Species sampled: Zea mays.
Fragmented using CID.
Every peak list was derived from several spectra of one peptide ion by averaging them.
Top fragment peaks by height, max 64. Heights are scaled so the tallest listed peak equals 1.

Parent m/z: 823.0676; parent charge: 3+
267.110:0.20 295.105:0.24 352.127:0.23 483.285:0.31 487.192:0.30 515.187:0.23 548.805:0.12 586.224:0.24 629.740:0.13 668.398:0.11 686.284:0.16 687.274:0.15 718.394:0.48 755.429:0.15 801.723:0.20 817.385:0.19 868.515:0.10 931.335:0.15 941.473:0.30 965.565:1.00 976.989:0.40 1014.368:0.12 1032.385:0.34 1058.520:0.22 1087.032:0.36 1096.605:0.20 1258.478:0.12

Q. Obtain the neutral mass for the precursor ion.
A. From (m/z − 1.00728) × 3 we get 2466.181 Da.

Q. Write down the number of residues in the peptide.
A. Residues: 22.

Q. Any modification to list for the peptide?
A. Yes. Modification(s): oxidation on M1.

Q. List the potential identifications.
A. M(+15.99)FGYATDETPELMPLSHVLATK, probability 99%

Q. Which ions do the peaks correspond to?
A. a2 = 267.110 | b2 = 295.105 | b3 = 352.127 | y9++ = 483.285 | a4 = 487.192 | b4 = 515.187 | y10++ = 548.805 | b5 = 586.224 | y6 = 668.398 | b6 = 687.274 | y13++ = 718.394 | y7 = 755.429 | prec-CH4SO+++ = 801.723 | prec-NH3+++ = 817.385 | y8 = 868.515 | b8 = 931.335 | y17++ = 941.473 | y9 = 965.565 | y18++ = 976.989 | b9-H2O = 1014.368 | b9 = 1032.385 | y19++ = 1058.520 | y20++ = 1087.032 | y10 = 1096.605 | b11 = 1258.478

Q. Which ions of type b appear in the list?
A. b2, b3, b4, b5, b6, b8, b9 and b11.

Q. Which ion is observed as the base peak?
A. Ion y9 is the peak at m/z 965.565: the last 9 residues (PLSHVLATK), charge 1+.